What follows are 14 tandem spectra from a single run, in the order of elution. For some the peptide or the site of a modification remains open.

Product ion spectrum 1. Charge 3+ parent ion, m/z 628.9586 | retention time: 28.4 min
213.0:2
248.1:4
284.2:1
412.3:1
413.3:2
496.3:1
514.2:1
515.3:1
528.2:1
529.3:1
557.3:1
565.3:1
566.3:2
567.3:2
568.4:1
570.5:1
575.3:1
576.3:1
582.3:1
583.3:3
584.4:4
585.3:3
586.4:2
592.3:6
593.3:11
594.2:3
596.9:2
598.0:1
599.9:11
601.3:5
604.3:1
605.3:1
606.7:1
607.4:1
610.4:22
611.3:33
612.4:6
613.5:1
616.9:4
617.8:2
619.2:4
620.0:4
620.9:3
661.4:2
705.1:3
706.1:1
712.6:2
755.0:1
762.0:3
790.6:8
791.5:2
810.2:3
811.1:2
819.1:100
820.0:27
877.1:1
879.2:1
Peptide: unidentified

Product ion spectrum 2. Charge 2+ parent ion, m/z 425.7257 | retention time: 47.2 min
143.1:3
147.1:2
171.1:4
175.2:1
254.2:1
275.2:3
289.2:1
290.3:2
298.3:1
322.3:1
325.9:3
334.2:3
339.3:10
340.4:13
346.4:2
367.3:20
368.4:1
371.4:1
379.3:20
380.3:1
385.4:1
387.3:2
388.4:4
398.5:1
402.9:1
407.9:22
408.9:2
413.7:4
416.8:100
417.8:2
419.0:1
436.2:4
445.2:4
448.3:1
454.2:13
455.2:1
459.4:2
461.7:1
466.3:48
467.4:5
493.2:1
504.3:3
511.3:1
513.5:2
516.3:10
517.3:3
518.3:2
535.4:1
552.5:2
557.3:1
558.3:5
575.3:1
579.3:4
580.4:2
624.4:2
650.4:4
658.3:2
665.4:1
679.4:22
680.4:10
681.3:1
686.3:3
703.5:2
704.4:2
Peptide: EAALSGFR 90%
Mods: none; Explained intensity: 56%
Fragment annotation: [(325.9, "y6++"), (367.3, "b4-H2O+"), (368.4, "b4-H2O+ M+1"), (379.3, "y3+"), (380.3, "y3+ M+1"), (416.8, "p-H2O++"), (454.2, "b5-H2O+"), (455.2, "b5-H2O+ M+1"), (466.3, "y4+"), (467.4, "y4+ M+1"), (579.3, "y5+"), (650.4, "y6+"), (658.3, "b7-H2O+"), (703.5, "y7-H2O+")]

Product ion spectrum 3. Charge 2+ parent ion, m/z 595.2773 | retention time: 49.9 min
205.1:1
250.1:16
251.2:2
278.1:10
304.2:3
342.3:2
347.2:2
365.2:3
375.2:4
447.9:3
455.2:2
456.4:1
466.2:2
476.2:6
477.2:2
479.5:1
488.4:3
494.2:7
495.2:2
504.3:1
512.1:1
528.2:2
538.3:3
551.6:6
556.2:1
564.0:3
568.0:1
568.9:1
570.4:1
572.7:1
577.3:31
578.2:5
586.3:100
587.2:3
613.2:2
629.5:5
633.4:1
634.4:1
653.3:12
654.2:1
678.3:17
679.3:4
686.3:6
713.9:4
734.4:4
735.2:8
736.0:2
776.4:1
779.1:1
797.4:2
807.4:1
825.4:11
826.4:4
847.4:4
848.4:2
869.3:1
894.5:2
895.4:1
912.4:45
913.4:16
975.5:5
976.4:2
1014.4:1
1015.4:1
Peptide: no peptide assigned

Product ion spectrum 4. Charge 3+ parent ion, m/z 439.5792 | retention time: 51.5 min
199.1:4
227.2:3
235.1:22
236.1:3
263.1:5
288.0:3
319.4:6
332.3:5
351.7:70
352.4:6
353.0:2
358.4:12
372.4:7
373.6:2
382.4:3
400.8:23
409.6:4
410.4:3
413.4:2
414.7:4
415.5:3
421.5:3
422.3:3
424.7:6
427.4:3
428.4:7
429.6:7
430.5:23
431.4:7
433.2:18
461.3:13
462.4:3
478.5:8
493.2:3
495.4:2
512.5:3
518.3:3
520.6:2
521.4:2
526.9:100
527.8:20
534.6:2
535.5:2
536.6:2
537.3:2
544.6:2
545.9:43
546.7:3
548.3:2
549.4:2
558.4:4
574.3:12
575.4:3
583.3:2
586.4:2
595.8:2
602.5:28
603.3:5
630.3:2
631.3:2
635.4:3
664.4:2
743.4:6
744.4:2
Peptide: ILKDC(cam)LLEGQK 90%
Mods: carbamidomethylation on C5; Explained intensity: 24%
Fragment annotation: [(199.1, "a2+"), (227.2, "b2+"), (332.3, "y3+"), (358.4, "y9-H2O+++"), (461.3, "y4+"), (462.4, "y4+ M+1"), (545.9, "y9++"), (574.3, "y5+"), (575.4, "y5+ M+1"), (602.5, "y10++"), (630.3, "b5+"), (743.4, "b6+"), (744.4, "b6+ M+1")]

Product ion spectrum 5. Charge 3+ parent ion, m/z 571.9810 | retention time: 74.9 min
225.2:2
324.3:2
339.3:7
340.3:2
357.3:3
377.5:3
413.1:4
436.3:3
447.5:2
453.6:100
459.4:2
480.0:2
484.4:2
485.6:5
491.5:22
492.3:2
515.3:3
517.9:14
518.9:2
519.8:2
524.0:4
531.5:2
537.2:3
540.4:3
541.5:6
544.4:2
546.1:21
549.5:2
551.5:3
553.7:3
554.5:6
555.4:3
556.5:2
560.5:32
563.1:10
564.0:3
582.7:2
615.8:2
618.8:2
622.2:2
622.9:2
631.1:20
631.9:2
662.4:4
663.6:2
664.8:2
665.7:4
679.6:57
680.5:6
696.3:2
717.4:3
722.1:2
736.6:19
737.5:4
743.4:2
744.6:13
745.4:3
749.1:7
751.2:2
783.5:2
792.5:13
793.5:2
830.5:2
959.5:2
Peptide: no peptide assigned

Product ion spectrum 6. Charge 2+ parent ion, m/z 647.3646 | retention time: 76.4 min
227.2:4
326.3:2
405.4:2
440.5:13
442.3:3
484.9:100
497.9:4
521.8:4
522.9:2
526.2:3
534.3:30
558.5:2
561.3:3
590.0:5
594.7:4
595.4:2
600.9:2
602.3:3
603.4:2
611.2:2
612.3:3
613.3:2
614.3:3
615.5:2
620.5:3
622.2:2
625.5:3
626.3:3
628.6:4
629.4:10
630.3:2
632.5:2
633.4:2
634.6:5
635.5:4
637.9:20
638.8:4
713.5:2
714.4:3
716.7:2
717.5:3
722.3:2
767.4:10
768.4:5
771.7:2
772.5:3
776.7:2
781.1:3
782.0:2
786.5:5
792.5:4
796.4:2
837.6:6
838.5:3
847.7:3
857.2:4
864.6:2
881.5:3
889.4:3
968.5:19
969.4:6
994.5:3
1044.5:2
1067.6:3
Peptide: none found

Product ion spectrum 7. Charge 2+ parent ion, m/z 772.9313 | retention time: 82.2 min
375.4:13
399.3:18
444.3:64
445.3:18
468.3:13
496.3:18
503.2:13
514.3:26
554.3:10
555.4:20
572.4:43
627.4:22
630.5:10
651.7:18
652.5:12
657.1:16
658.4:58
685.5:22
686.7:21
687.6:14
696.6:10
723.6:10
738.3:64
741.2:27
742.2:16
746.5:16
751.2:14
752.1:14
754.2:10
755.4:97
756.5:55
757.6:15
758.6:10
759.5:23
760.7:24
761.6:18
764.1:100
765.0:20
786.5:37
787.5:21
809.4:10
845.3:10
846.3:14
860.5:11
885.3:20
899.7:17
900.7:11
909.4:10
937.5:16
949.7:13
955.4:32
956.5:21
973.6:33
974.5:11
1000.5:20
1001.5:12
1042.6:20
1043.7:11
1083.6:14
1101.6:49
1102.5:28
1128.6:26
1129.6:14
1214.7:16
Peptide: DTTVQTLTLQPTVK 98%
Mods: none; Explained intensity: 38%
Fragment annotation: [(444.3, "y4+"), (445.3, "y4+ M+1"), (554.3, "y5-H2O+"), (555.4, "y5-NH3+"), (572.4, "y5+"), (685.5, "y6+"), (759.5, "b7+"), (764.1, "p-H2O++"), (786.5, "y7+"), (787.5, "y7+ M+1"), (860.5, "b8+"), (899.7, "y8+"), (900.7, "y8+ M+1"), (973.6, "b9+"), (974.5, "b9+ M+1"), (1083.6, "b10-H2O+"), (1101.6, "b10+"), (1102.5, "b10+ M+1"), (1128.6, "y10+"), (1129.6, "y10+ M+1")]

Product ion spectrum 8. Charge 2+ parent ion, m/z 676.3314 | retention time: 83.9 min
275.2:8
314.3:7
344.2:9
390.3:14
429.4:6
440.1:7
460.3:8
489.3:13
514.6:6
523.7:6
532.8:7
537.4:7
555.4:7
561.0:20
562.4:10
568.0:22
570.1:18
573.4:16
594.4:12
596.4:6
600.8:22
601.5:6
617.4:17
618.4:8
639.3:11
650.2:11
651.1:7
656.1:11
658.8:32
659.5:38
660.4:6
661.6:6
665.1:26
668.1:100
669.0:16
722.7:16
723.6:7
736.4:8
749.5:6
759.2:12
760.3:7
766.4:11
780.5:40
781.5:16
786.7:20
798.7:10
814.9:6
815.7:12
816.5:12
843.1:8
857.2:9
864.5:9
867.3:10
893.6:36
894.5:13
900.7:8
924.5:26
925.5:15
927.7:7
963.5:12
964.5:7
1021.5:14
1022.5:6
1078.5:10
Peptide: not identified

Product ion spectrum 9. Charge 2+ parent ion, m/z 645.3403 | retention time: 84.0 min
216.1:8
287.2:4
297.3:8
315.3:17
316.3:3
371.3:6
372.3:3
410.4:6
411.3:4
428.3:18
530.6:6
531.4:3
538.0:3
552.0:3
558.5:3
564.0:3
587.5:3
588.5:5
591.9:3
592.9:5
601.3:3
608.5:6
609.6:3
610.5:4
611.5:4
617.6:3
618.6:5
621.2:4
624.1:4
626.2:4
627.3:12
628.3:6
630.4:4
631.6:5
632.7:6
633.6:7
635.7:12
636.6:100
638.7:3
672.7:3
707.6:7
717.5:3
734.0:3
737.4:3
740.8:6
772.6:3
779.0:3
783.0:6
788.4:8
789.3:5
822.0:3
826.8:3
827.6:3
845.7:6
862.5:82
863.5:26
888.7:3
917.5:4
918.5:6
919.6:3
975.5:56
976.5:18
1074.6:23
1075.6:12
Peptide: NTVLPNFVEEK 65%
Fragment annotation: [(216.1, "b2+"), (287.2, "a3+"), (297.3, "b3-H2O+"), (315.3, "b3+"), (428.3, "b4+"), (636.6, "p-H2O++"), (862.5, "y7+"), (863.5, "y7+ M+1"), (975.5, "y8+"), (976.5, "y8+ M+1"), (1074.6, "y9+"), (1075.6, "y9+ M+1")]

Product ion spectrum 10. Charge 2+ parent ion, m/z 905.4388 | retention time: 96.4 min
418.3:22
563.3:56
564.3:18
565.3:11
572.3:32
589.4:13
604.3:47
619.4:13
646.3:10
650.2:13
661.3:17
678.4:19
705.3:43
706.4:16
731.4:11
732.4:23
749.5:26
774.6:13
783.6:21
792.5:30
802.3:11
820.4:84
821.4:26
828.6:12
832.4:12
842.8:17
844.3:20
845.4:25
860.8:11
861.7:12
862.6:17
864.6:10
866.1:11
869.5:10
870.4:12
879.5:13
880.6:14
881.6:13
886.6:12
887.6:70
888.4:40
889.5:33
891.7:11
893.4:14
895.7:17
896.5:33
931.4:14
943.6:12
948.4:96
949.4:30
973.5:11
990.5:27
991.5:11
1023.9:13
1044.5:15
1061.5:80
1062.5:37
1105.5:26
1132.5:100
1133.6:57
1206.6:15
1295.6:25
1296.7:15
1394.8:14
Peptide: no reliable match

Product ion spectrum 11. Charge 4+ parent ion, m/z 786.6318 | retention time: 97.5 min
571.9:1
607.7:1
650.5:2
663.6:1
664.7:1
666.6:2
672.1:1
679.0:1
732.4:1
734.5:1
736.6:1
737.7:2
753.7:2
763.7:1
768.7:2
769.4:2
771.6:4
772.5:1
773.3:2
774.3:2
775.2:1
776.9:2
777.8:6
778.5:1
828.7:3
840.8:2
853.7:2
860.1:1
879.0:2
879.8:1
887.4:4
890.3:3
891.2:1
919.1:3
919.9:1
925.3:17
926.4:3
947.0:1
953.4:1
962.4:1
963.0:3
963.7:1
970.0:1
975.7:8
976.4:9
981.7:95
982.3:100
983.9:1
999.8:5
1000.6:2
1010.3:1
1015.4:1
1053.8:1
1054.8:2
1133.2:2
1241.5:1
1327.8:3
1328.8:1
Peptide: no reliable match

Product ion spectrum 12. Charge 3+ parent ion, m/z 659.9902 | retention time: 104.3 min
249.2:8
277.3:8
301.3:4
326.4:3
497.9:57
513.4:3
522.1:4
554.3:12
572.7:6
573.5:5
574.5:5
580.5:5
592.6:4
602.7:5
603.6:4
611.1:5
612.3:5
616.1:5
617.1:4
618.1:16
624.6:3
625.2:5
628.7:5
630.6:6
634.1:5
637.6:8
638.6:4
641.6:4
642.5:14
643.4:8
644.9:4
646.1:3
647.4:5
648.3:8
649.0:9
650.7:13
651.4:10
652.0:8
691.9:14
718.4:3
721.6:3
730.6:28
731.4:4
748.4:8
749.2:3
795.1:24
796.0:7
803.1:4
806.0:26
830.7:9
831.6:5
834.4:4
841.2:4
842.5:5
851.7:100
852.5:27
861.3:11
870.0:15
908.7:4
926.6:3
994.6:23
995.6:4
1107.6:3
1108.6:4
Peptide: no peptide assigned

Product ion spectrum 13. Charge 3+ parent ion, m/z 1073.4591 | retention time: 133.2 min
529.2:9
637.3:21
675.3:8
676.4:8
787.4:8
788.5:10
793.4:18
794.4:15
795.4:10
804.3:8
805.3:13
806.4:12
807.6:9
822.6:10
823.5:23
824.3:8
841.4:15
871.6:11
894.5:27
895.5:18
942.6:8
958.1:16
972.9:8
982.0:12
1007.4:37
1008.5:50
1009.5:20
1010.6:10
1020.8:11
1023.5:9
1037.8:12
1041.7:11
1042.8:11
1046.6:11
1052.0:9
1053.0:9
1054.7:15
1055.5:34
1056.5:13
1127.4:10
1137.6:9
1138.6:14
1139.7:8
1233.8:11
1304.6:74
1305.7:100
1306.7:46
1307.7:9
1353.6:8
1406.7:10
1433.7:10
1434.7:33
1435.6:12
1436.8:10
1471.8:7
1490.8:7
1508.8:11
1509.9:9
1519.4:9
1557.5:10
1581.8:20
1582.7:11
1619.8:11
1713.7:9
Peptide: unassigned

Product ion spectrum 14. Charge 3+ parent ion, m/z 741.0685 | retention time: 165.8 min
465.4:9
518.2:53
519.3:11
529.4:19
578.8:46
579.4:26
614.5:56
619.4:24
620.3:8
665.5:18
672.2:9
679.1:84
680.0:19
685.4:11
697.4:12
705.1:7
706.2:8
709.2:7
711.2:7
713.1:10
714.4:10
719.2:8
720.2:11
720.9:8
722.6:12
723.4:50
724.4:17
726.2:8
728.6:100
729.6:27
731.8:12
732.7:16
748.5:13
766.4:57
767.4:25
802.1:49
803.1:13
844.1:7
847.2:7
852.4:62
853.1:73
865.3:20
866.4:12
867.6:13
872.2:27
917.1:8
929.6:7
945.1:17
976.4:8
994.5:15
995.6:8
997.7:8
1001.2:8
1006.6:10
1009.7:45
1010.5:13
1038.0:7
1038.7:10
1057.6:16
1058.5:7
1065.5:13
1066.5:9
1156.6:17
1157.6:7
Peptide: unknown

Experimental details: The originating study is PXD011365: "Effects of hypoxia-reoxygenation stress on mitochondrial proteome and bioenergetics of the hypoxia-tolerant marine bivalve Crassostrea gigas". Species: Magallana gigas. The study asks how hypoxia-reoxygenation stress changes mitochondrial function and the mitochondrial proteome and phosphoproteome of the hypoxia-tolerant Pacific oyster. Gill mitochondria from oysters exposed to normoxia (control), 24 h hypoxia, or hypoxia followed by 1 h reoxygenation were analysed. Total mitochondrial proteome (n=3 per condition) and phosphoprotein-enriched fractions (n=5 per condition) were measured. Recorded for this sample: material: gill mitochondria; extract: phosphoprotein-enriched mitochondrial proteins. Proteins were digested with trypsin. Spectra were acquired by CID fragmentation. Fragment m/z values are accurate only to about 0.5.